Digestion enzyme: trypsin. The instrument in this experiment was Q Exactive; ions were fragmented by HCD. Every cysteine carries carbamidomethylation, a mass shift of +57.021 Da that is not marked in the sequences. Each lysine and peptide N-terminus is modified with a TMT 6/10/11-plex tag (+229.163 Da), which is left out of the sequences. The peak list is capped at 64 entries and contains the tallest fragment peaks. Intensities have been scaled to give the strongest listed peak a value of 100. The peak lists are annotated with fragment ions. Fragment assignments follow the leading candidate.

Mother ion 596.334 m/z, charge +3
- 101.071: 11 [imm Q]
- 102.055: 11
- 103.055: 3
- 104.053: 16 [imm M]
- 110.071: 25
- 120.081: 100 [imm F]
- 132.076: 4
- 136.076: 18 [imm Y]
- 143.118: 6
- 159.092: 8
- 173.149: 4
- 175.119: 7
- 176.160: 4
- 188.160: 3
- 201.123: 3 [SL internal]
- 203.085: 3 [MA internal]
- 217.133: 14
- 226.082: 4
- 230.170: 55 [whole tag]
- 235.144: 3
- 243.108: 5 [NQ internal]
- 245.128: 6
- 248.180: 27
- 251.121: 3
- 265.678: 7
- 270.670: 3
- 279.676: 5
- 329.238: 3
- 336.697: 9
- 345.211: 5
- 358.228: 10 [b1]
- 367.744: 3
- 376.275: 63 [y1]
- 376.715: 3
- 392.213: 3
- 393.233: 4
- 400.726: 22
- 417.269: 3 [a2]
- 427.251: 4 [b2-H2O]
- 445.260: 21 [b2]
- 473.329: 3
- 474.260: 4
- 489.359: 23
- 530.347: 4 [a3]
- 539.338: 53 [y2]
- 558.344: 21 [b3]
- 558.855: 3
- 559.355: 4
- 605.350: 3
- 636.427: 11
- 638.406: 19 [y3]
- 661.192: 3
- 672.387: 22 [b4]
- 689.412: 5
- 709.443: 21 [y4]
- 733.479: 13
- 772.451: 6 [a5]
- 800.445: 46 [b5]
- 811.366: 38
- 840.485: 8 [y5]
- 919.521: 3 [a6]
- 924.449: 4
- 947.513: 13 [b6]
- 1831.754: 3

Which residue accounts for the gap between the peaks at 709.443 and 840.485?
Measured gap 131.042 versus residue mass 131.040: a match to methionine (M).

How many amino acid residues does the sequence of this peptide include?
The peptide has 11 residues.

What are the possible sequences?
  QSLNQFMAVYK (near certain)

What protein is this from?
Bridge-like lipid transfer protein family member 3B (Bltp3b, A2RSJ4), residues 550 to 560.

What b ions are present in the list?
b1, b2, b3, b4, b5 and b6.

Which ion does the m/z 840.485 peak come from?
Ion: y5. m/z: 840.485. Corresponds to the last 5 residues (MAVYK), charge 1+.

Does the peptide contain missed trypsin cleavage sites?
The peptide contains none.